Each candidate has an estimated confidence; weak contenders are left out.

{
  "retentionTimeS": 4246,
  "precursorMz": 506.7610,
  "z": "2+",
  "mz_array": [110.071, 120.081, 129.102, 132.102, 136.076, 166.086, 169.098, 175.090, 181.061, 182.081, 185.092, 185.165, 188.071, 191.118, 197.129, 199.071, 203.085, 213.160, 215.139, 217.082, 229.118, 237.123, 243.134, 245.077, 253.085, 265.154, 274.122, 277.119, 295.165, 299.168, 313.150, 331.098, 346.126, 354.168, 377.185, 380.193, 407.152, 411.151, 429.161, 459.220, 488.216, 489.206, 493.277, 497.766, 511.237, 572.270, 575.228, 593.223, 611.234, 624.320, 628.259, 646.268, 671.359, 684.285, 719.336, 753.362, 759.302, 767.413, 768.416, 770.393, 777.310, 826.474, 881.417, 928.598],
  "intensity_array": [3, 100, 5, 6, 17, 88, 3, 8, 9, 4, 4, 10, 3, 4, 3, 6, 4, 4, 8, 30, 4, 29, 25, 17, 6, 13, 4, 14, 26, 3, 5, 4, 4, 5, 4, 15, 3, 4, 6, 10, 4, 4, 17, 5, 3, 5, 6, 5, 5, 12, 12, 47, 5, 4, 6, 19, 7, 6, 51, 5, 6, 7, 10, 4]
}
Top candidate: LEHIMEQL
P(correct): 99%
Elemental formula: C44H73N11O14S | Mass error: +1.5 ppm | Bond coverage: 6 of 7 | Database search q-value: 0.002 | From protein: POC1 centriolar protein homolog B (POC1B, Q8TC44) | Protein positions: 432-439 | Species: Homo sapiens | Measured neutral mass: 1011.507 Da
Peak identities:
110.071,immonium H
132.102,y1
215.139,a2
243.134,b2
377.185,b6 2+
380.193,b3
493.277,b4
624.320,b5
753.362,b6
770.393,y6
881.417,b7
Apparently also in the isolation window: DETTQAMAF/2 at m/z 507.22, with y1 166.086, y2 237.123, b2 245.077, b3 346.126, b5 575.228, b6 646.268, b7 777.310

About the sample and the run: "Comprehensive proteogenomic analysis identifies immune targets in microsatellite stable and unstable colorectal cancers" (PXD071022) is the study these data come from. The sample was obtained from Homo sapiens. Experimental condition: material: primary tumor tissue (large intestine); clinical group: colorectal adenocarcinoma; extract: HLA class I peptides (W6/32 immunoprecipitation). Enzyme field: none; sample not digested. Instrument for these spectra: Orbitrap Ascend.